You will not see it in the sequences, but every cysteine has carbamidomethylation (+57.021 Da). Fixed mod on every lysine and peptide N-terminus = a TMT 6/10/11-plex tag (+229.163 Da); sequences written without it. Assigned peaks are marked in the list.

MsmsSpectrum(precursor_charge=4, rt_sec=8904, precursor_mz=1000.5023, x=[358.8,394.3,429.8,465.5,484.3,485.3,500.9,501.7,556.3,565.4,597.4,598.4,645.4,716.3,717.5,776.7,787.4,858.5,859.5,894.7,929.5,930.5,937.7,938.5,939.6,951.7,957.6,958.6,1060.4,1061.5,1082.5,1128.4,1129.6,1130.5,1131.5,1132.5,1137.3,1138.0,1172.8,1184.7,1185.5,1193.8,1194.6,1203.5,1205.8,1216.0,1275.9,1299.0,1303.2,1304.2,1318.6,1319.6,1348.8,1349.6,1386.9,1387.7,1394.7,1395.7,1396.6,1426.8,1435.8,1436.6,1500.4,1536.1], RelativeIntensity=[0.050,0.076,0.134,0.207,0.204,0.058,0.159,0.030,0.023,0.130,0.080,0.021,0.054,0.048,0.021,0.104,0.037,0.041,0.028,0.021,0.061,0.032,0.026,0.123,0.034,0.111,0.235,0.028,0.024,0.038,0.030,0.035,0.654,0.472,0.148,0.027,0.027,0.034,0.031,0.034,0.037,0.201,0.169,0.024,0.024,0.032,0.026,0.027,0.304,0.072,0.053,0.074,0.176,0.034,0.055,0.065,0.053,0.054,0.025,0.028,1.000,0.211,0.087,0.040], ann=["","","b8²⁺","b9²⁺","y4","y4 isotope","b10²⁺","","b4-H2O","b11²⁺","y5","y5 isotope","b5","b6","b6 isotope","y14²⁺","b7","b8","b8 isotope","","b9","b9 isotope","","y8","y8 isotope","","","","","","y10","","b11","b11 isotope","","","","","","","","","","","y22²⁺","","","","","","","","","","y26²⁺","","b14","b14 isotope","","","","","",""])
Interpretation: TAATAAAAAAEPPAPPPPPPPEEDPEQDSGPEDLPLVR selected as M+1 [favoured, 75%] / TAATAAAAAAEPPAPPPPPPPEEDPEQ[Deamidated]DSGPEDLPLVR [outside chance, 10%]
A deamidated peptide is hard to tell from a heavier isotope of the unmodified one.
Protein: Retinoblastoma-associated protein (RB1, P06400)
Species: Homo sapiens

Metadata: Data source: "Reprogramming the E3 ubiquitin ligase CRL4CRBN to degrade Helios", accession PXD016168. The sample was sourced from Homo sapiens. Conditions of this sample: run type: fraction series; strain: Jurkat; material: cells; health: T-cell acute lymphoblastic leukemia cell line; time: 4 hours; tmt channels: vehicle (DMSO) x3, ALV1 1 µM, ALV2 1 µM; fraction: 6. The protease used was trypsin. The fragmentation method was CID, and the measurements were made on Orbitrap Fusion Lumos. Fragments were measured at unit resolution, so match them within 0.5 m/z.